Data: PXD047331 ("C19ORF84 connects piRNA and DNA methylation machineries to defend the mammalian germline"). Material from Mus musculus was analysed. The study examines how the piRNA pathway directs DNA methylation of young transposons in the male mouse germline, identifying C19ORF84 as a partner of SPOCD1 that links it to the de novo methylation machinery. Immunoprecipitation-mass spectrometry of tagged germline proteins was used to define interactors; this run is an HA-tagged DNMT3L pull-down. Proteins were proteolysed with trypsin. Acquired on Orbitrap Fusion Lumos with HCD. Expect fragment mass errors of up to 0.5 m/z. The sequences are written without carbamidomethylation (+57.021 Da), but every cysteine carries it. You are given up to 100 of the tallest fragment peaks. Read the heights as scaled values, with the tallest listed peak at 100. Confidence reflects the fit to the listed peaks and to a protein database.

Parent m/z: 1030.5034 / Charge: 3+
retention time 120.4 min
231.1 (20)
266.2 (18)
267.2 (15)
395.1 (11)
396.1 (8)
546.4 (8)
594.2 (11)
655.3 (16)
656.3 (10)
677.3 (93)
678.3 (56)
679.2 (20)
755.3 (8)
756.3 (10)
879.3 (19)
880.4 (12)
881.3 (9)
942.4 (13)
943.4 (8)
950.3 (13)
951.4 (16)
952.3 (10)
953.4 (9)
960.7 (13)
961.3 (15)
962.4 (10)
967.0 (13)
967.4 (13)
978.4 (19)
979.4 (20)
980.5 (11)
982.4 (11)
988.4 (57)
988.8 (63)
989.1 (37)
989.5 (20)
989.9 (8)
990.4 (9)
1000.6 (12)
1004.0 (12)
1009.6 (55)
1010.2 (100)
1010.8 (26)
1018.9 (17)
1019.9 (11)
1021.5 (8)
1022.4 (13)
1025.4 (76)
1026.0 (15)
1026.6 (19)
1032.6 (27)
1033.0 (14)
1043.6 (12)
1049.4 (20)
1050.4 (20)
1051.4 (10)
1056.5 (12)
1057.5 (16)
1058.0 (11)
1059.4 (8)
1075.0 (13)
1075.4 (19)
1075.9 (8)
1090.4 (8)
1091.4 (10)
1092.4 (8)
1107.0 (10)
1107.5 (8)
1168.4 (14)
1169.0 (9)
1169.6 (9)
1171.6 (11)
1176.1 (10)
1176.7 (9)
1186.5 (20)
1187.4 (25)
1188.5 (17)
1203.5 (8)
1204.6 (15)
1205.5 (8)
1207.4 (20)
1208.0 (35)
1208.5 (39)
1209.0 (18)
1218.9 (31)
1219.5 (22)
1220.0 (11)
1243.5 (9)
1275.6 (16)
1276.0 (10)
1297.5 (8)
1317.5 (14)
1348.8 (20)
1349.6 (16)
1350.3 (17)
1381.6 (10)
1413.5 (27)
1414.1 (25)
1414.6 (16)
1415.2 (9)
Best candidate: KHEFLTSVLDALSTDM(+15.99)VHAVSDPSSSSGR, probability 90%
Mods: oxidation on M16 | Theoretical neutral mass: 3088.4771 Da | Intensity explained: 16% | Protein's organism: Mus musculus | Neutral mass: 3088.488 Da
Interpreted peaks: {"b2": 266.2, "b3": 395.1, "b5": 655.3, "y7": 677.3, "b6": 756.3, "y9": 879.3, "y9 isotope": 880.4, "b8": 942.4, "b8 isotope": 943.4, "y19²⁺": 960.7, "y10": 978.4, "y11": 1049.4, "b19²⁺": 1056.5, "y12-H2O": 1168.4, "y12": 1186.5}